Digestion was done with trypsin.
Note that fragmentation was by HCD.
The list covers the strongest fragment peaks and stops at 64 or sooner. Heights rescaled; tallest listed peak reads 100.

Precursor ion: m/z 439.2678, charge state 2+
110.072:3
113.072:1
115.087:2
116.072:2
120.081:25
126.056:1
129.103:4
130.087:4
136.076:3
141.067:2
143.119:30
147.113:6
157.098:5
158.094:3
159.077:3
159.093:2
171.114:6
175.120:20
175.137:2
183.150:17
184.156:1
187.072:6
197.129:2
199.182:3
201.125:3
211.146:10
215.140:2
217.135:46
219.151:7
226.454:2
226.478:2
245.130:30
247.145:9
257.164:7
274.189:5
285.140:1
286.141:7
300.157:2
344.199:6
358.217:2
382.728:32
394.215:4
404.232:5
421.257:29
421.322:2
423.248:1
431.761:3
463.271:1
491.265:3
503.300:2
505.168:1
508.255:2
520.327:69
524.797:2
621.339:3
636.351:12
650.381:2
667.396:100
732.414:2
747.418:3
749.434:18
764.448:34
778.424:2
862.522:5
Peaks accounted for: 667.396 [y5+], 520.327 [y4+], 217.135 [internal PF-CO], 764.448 [y6+], 382.728 [y6++], 245.130 [internal PF], 421.257 [y3+], 120.081 [immonium F], 175.120 [y1+], 183.150 [a2+], 211.146 [b2+], 247.145 [internal FV], 219.151 [internal FV-CO], 257.164 [y2-NH3+], 344.199 [internal PFV], 404.232 [y3-NH3+], 274.189 [y2+], 394.215 [internal FVF], 158.094 [y1-NH3+], 491.265 [internal PFVF], 747.418 [y6-NH3+], 358.217 [b3+], 503.300 [y4-NH3+], 184.156 [a2+ iso1]
Ranked matches:
- LPFVFVR (99%)
Mods: none
Molecular formula: C45H68N10O8
Calculated mass: 876.5222 Da
Intensity explained: 74%
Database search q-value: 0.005
Residues whose order the peaks leave open: none